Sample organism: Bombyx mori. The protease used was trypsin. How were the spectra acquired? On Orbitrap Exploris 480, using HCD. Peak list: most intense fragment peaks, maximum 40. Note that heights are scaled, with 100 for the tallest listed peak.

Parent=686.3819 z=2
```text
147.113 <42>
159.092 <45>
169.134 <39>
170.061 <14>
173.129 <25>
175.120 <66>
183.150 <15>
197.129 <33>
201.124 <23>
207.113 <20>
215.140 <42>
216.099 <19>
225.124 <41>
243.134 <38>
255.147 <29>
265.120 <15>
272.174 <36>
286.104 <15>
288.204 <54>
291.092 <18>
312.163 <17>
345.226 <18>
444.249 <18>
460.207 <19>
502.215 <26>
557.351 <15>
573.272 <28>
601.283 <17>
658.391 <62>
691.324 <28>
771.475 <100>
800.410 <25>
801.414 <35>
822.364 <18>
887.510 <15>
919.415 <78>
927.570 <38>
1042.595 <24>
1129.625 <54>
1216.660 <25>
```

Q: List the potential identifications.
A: [Acetyl]-LSSDGVLTITAPR
Confidence in the match: probable, 85%

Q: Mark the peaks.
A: y1 (175.12), y2 (272.17), y6 (658.39), y7 (771.48), y9 (927.57), y10 (1042.60), y11 (1129.63), y12 (1216.66), b2 (243.13), b5 (502.22), b6 (601.28), y2-17 (255.15), b2-18 (225.12), a2 (215.14)